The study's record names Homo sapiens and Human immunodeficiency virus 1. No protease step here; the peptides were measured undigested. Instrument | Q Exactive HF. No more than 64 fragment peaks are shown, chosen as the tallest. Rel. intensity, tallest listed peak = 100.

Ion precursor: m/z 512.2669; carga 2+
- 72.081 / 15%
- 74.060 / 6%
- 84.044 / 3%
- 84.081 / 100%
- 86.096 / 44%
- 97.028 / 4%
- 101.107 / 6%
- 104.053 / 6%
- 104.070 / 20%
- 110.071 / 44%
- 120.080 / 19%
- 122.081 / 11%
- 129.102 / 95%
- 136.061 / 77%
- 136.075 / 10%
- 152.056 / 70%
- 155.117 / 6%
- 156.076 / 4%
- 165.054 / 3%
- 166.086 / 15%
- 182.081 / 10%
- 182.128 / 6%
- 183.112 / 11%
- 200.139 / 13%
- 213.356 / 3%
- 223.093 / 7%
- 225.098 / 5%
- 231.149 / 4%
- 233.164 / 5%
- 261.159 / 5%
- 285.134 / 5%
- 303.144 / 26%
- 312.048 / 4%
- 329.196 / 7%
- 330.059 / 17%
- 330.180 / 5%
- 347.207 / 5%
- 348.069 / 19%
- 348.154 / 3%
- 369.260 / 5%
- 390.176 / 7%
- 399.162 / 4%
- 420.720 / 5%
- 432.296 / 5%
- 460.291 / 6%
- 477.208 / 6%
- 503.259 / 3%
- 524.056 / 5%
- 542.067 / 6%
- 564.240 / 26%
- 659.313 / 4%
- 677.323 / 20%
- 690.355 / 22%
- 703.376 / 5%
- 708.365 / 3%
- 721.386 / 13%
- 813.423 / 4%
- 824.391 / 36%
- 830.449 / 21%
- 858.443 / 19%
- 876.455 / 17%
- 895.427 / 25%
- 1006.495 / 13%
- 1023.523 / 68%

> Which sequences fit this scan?
KAFISSSHF
Confidence: 0.99

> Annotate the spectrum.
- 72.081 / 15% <none>
- 74.060 / 6% <none>
- 84.044 / 3% <none>
- 84.081 / 100% <immonium K-NH3>
- 86.096 / 44% <immonium L/I>
- 97.028 / 4% <none>
- 101.107 / 6% <a1>
- 104.053 / 6% <none>
- 104.070 / 20% <none>
- 110.071 / 44% <immonium H>
- 120.080 / 19% <immonium F>
- 122.081 / 11% <none>
- 129.102 / 95% <none>
- 136.061 / 77% <none>
- 136.075 / 10% <none>
- 152.056 / 70% <none>
- 155.117 / 6% <none>
- 156.076 / 4% <none>
- 165.054 / 3% <none>
- 166.086 / 15% <y1>
- 182.081 / 10% <none>
- 182.128 / 6% <b2-H2O>
- 183.112 / 11% <b2-NH3>
- 200.139 / 13% <b2>
- 213.356 / 3% <none>
- 223.093 / 7% <none>
- 225.098 / 5% <none>
- 231.149 / 4% <none>
- 233.164 / 5% <none>
- 261.159 / 5% <none>
- 285.134 / 5% <y2-H2O>
- 303.144 / 26% <y2>
- 312.048 / 4% <none>
- 329.196 / 7% <b3-H2O>
- 330.059 / 17% <none>
- 330.180 / 5% <b3-NH3>
- 347.207 / 5% <b3>
- 348.069 / 19% <none>
- 348.154 / 3% <none>
- 369.260 / 5% <none>
- 390.176 / 7% <y3>
- 399.162 / 4% <int(SSSH)>
- 420.720 / 5% <b8-H2O^2+>
- 432.296 / 5% <a4>
- 460.291 / 6% <b4>
- 477.208 / 6% <y4>
- 503.259 / 3% <precursor-H2O^2+>
- 524.056 / 5% <none>
- 542.067 / 6% <none>
- 564.240 / 26% <y5>
- 659.313 / 4% <y6-H2O>
- 677.323 / 20% <y6>
- 690.355 / 22% <none>
- 703.376 / 5% <b7-H2O>
- 708.365 / 3% <none>
- 721.386 / 13% <b7>
- 813.423 / 4% <none>
- 824.391 / 36% <y7>
- 830.449 / 21% <a8>
- 858.443 / 19% <b8>
- 876.455 / 17% <none>
- 895.427 / 25% <y8>
- 1006.495 / 13% <none>
- 1023.523 / 68% <precursor>

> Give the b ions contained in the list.
b2, b3, b4, b7 and b8.

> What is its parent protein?
Zinc finger protein 14 (ZNF14, P17017, Homo sapiens), residues 622 to 630.

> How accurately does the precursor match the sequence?
Referenced to the computed m/z of 512.2665, the error is +0.7 ppm.

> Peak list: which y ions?
y1, y2, y3, y4, y5, y6, y7 and y8.